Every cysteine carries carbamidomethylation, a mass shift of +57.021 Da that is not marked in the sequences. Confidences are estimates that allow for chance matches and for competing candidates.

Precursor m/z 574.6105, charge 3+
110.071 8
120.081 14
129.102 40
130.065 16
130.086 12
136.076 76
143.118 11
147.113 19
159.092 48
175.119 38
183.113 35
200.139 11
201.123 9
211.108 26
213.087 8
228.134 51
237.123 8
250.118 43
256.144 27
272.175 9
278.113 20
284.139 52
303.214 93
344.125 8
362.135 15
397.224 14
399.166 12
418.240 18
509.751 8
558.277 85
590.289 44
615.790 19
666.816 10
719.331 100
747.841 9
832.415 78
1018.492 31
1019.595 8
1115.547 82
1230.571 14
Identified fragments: 175.119 is y1+ +R, 303.214 is y2+ +K, 418.240 is y3+ +D, 590.289 is y5+ +GD, 719.331 is y6+ +E, 832.415 is y7+ +I, 1018.492 is y8+ +W, 509.751 is y8++, 1115.547 is y9+ +P, 558.277 is y9++, 1230.571 is y10+ +D, 615.790 is y10++, 747.841 is y12++ +YT, 228.134 is b2+ +IN, 211.108 is b2-NH3+, 200.139 is a2+, 213.087 is int. DP, 250.118 is int. NY-CO, 256.144 is int. PW-CO, 278.113 is int. NY, 284.139 is int. PW, 397.224 is int. PWI, 399.166 is int. DPW, 136.076 is immonium Y, 159.092 is immonium W
Best hit: INYTDPWIEGDDKR (very strong)
Elemental formula: C76H112N20O26 | Explained intensity: 82% | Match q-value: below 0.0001 | Precursor neutral mass: 1720.810 Da | Order not shown by the fragments: I1-N2, Y3-T4, G10-D11

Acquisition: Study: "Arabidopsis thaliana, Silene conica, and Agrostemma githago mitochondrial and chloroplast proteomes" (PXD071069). Sample conditions: organism: Arabidopsis thaliana; strain: Col-0; material: purified chloroplasts from rosette leaves; time: about 9 weeks after sowing; medium: potting mix, short day (10 h light); extract: PreOmics iST lysis, S-trap tryptic digest. Peptides were produced with trypsin as the protease. Fragmentation by HCD; spectra measured on Q Exactive HF.